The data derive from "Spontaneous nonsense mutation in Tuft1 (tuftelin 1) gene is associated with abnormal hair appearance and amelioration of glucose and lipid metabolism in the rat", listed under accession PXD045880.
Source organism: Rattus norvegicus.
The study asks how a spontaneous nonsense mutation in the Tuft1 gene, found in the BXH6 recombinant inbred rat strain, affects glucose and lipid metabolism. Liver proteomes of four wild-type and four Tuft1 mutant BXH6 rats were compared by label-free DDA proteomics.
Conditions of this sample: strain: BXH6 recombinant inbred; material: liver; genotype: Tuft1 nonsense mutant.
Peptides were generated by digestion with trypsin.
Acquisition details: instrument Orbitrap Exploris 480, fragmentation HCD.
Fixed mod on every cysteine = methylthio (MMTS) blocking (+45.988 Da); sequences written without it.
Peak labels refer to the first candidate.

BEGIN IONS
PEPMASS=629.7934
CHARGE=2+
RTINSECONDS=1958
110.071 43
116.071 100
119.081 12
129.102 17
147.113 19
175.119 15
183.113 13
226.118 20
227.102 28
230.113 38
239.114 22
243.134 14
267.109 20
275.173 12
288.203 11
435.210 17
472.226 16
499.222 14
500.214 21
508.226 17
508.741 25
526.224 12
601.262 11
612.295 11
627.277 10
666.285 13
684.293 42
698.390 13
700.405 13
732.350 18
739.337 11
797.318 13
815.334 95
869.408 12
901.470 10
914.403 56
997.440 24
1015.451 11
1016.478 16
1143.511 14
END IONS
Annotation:
y1 +P: 116.07
b2 +TH: 239.11
b5 +SEA: 526.22
b6 +T: 627.28
b7 +G: 684.29
b8 +M: 815.33
b9 +V: 914.40
b10 +T: 1015.45
b10^2+: 508.23
b11 +Q: 1143.51
y2-H2O: 226.12
y2-NH3: 227.10
b7-H2O: 666.29
b8-H2O: 797.32
b10-H2O: 997.44
b10-H2O^2+: 499.22
TQ internal: 230.11
Imm-H: 110.07
Proposed peptides:
1. THSEATGMVTQP: high
Molecular formula: C51H83N15O20S; Calculated monoisotopic mass: 1257.5660 Da; Precursor mass error: +5.0 ppm; Matched intensity: 64%; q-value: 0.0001; Protein: Serine protease hepsin (Hpn, Q05511); Location: 405-416; Precursor neutral mass: 1257.572 Da; Residues the ladder does not order: T1-H2, S3-A5